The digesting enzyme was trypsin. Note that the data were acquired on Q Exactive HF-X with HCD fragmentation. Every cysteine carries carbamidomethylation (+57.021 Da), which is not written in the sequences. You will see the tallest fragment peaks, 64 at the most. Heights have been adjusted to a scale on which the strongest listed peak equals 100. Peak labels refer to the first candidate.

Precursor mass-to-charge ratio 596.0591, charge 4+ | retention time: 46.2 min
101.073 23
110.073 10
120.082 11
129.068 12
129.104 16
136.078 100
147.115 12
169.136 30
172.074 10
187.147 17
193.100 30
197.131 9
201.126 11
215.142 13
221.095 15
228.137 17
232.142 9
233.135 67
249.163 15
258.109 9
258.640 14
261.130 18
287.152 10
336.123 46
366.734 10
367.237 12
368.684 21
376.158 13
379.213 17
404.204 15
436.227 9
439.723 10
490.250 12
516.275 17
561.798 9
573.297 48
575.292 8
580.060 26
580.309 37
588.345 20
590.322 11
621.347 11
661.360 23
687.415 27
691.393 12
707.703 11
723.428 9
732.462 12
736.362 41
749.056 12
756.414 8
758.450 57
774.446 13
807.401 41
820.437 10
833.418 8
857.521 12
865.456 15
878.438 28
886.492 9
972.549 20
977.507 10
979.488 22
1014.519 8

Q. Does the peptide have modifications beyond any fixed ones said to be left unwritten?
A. Yes. Modification list: oxidation on M1.

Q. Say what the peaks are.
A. 232.142 -> y2; 379.213 -> y3; 516.275 -> y4; 258.640 -> y4++; 573.297 -> y5; 287.152 -> y5++; 736.362 -> y6; 368.684 -> y6++; 807.401 -> y7; 404.204 -> y7++; 878.438 -> y8; 439.723 -> y8++; 979.488 -> y9; 490.250 -> y9++; 707.703 -> y18+++; 261.130 -> b2; 376.158 -> b3; 197.131 -> b2-CH4SO; 233.135 -> a2; 580.060 -> p-CH4SO++++; 101.073 -> imm. Q; 110.073 -> imm. H; 120.082 -> imm. F; 136.078 -> imm. Y; 580.309 -> p-CH4SO++++ iso1

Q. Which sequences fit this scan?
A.
#1 M[Oxidation]LDLQRPIYQQTAAYGHFGR: very strong
Looks chimeric with: GYDVAVVDNLK, 2+, precursor 596.82. Ions: 147.115 -> y1; 221.095 -> b2; 336.123 -> b3; 588.345 -> y5; 687.415 -> y6; 758.450 -> y7; 857.521 -> y8; 972.549 -> y9